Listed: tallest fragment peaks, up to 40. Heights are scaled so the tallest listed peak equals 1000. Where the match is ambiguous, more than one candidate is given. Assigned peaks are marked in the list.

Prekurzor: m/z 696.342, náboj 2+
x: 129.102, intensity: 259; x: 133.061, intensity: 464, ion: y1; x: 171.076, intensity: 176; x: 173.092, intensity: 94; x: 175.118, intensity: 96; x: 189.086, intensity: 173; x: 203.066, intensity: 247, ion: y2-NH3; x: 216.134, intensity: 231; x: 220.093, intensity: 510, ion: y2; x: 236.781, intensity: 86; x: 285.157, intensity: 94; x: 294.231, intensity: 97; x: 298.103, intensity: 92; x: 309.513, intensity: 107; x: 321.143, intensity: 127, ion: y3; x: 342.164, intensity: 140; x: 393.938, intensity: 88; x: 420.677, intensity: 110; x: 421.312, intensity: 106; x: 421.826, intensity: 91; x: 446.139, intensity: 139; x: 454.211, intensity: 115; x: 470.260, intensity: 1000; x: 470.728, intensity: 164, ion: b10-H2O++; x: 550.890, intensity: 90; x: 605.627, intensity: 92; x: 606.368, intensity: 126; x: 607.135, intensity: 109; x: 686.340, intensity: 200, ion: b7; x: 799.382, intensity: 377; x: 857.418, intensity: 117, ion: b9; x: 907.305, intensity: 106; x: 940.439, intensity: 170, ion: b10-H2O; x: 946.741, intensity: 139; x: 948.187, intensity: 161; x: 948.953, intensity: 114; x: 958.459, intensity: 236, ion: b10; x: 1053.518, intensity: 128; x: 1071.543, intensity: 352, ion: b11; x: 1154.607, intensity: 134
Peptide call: KGTENGVNGTLTSN (90%)
Elemental formula: C55H94N18O24 | Calculated mass: 1390.6688 Da | Matched intensity: 35% | Bond coverage: 6 of 13 | Protein match: Translocating chain-associated membrane protein 1 (TRAM1, Q15629) | Residues: 348-361 | Species: Homo sapiens | Measured neutral mass: 1390.669 Da | Cleavage: one end was not made by the enzyme | Residues whose order the peaks leave open: K1-V7, N8-G9

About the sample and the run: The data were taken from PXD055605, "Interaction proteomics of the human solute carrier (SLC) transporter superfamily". Origin (species): Homo sapiens. Sample conditions: strain: HEK 293 Jump In T-REx; material: cells; genotype: overexpression of strep-HA-tagged SLC15A3; treatment: doxycycline induction; dose: 1 µg/mL doxycycline; time: 24 h induction; medium: high-glucose DMEM with 10% FBS; extract: StrepTactin affinity purification. Cleavage enzyme: trypsin. Precursors were fragmented using HCD; instrument: Q Exactive.